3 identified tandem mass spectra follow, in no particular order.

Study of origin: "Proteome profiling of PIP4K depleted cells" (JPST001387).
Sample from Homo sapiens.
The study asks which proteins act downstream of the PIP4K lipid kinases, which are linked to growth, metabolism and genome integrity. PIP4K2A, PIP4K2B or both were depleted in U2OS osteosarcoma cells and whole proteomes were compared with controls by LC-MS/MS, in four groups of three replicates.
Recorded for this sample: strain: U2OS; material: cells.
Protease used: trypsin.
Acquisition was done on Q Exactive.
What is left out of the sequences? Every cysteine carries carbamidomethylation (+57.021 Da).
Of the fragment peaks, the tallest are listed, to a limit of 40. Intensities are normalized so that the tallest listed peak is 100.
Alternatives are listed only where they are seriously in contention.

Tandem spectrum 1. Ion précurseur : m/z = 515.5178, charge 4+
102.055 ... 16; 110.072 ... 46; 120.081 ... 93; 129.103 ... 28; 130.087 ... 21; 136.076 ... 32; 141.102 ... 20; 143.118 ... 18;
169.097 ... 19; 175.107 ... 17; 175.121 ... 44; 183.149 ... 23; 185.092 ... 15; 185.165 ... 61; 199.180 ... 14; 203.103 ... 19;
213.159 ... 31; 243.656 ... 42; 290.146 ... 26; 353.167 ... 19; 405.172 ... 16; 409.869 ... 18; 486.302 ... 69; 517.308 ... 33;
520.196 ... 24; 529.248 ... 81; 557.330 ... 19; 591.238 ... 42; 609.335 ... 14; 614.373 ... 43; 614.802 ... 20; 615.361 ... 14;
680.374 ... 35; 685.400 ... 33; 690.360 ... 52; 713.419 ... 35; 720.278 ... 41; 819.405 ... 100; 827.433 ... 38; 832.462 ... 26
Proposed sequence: PAMEGPHTVHVAFAGAPITR [very likely]
Modifications: none; Matched intensity: 39%; Neutral mass: 2058.042 Da
Assignments:
ion	m/z
F immonium	120.081
b10^2+	529.248
y4	486.302
H immonium	110.072
y1	175.121
y4^2+	243.656
y7	685.400
y8	832.462
a2	141.102
b2	169.097
b10^3+	353.167
b12^3+	409.869
E immonium	102.055

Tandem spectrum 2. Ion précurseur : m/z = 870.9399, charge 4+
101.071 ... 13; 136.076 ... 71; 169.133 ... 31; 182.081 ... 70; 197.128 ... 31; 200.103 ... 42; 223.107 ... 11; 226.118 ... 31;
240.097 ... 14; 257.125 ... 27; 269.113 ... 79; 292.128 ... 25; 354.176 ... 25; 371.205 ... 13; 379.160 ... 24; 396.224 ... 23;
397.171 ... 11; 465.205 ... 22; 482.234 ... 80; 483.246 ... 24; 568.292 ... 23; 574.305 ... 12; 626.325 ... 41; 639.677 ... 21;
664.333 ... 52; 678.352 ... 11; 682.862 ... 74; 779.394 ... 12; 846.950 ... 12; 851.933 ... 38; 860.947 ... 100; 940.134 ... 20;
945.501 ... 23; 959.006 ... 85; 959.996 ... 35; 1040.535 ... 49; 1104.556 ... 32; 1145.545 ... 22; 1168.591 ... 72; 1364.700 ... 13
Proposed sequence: RPLEQQQPHHIPTSAPVYQQPQQQPVAQSY [very likely]
Modifications: none; Matched intensity: 86%; Neutral mass: 3479.730 Da; Specificity: one end was not made by the enzyme
Assignments:
ion	m/z
b15^2+	860.947
b17^2+	959.006
QQQP internal	482.234
y2	269.113
b11^2+	682.862
b20^2+	1168.591
Y immonium	136.076
y1	182.081
y6	664.333
b18^2+	1040.535
AQ internal	200.103
b10^2+	626.325
b15-18^2+	851.933
b19^2+	1104.556
PV internal	197.128
PV-28 internal	169.133
QP internal	226.118
QQ internal	257.125
QQP internal	354.176
YQ internal	292.128
y3-18	379.160
QPVA internal	396.224
y10	1145.545
b17^3+	639.677
Q immonium	101.071
b11	1364.700
b15^3+	574.305
b20^3+	779.394
y3	397.171
PQQQPV internal	678.352

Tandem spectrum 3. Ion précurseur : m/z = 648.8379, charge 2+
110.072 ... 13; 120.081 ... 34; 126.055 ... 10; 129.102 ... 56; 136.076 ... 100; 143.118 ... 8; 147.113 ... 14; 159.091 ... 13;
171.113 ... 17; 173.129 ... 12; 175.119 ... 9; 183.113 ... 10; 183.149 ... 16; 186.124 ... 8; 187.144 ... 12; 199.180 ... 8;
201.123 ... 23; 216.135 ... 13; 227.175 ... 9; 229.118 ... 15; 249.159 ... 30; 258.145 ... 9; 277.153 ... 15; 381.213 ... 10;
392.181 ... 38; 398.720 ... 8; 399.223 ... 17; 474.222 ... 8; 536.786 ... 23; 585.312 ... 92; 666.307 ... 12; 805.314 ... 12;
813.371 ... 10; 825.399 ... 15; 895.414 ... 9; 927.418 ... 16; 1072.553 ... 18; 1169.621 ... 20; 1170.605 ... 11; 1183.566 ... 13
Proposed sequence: IGSTIDDTISKF [very likely]
Modifications: none; Matched intensity: 14%; Neutral mass: 1295.661 Da; Specificity: one end was not made by the enzyme
Assignments:
ion	m/z
F immonium	120.081
b2	171.113
y2-17	277.153
y7	825.399
y3	381.213
b3	258.145
a2	143.118